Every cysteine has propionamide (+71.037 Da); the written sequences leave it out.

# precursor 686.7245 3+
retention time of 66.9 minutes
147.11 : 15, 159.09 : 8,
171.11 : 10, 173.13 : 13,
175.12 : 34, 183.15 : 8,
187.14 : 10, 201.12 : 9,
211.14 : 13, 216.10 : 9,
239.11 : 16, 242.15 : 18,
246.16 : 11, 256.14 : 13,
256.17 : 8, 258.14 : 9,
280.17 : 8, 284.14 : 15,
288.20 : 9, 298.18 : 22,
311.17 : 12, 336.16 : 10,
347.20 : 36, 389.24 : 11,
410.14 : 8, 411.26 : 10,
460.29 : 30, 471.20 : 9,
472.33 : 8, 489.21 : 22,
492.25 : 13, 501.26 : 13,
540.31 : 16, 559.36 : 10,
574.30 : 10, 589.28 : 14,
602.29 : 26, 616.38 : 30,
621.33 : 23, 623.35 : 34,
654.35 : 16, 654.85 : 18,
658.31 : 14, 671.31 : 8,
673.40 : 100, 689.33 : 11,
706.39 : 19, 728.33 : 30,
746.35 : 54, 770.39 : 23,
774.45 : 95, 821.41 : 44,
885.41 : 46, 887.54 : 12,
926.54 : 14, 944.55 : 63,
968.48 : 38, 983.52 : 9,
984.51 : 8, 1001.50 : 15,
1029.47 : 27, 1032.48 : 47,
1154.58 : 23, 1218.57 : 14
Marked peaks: {"y1 +R": 175.12, "y2 +I": 288.20, "y4 +AI": 472.33, "y5 +S": 559.36, "y6 +G": 616.38, "y7 +G": 673.40, "y8 +T": 774.45, "y9 +L": 887.54, "y10 +G": 944.55, "b3 +AAL": 256.17, "y10-H2O": 926.54, "b10-H2O": 983.52, "b10-NH3": 984.51, "int(TGG)": 216.10, "int(SLG)": 258.14}
Assignment: AALQSTTLQSLGLTGGSAIIR
Confidence: 99%
Precursor mass error: +1.7 ppm
Share of listed intensity explained: 31%
Backbone bonds with an ion: 10 of 20
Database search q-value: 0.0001
Source protein: Tether containing UBX domain for GLUT4 (ASPSCR1, A5PK76)
Residues: 149-169
Protein's organism: Bos taurus
Precursor neutral mass: 2057.152 Da
Likely co-fragmented peptide: HTSYISGPWFDM[Oxidation]YLTAR (3+, m/z 687.66): b2 239.11, y2 246.16, y3 347.20, y4 460.29, b4 489.21, b5 602.29, y5 623.35, b7 746.35, y6 770.39, y7 885.41, y8 1032.48, y9 1218.57

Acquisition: Organism: Bos taurus. Conditions of this sample: strain: German Holstein; material: kidney cortex and medulla; medium: total mixed ration, 15% crude protein. The protein sample was treated with trypsin for digestion. Acquired on Q Exactive HF.